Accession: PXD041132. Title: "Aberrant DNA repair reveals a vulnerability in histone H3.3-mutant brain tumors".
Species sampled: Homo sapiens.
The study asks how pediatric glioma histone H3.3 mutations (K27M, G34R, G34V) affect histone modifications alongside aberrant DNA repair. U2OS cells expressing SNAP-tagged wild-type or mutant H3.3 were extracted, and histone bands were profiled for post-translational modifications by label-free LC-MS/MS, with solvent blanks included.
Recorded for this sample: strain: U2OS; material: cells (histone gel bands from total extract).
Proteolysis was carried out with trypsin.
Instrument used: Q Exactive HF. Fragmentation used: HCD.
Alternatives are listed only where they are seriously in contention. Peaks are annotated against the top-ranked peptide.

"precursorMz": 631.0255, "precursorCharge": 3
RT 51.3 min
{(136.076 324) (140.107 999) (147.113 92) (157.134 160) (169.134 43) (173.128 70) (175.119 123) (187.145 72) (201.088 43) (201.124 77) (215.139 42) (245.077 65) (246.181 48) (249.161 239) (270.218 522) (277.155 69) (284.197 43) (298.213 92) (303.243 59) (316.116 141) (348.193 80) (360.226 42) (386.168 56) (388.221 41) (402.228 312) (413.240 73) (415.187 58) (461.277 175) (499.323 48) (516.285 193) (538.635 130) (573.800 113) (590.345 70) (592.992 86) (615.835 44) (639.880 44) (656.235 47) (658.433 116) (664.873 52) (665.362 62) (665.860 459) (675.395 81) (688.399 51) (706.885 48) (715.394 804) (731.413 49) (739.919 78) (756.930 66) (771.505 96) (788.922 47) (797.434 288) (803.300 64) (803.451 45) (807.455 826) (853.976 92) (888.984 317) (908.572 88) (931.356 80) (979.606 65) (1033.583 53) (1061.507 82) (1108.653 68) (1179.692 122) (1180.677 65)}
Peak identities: 147.11 is y1 +K, 246.18 is y2 +V, 360.23 is y3 +N, 658.43 is y6 +GKL, 771.51 is y7 +L, 908.57 is y8 +H, 979.61 is y9 +A, 1108.65 is y10 +E, 1179.69 is y11 +A, 590.35 is y11++, 639.88 is y12++ +V, 675.40 is y13++ +A, 739.92 is y14++ +E, 797.43 is y15++ +D, 853.98 is y16++ +L, 298.21 is b2 +K(+56.03)L, 413.24 is b3 +D, 731.41 is y14-NH3++, 788.92 is y15-NH3++, 157.13 is a1, 270.22 is a2, 316.12 is internal DEA
Best candidate: K(+56.03)LDEAVAEAHLGKLNVK (85%)
Mods: propionylation on K1; Elemental formula: C84H143N23O26; Intensity explained: 27%; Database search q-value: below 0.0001; Protein match: Adenosylhomocysteinase (AHCY, P23526); Residues: 389-405; Taxon: Homo sapiens; Precursor neutral mass: 1890.055 Da; Order not shown by the fragments: G12-L14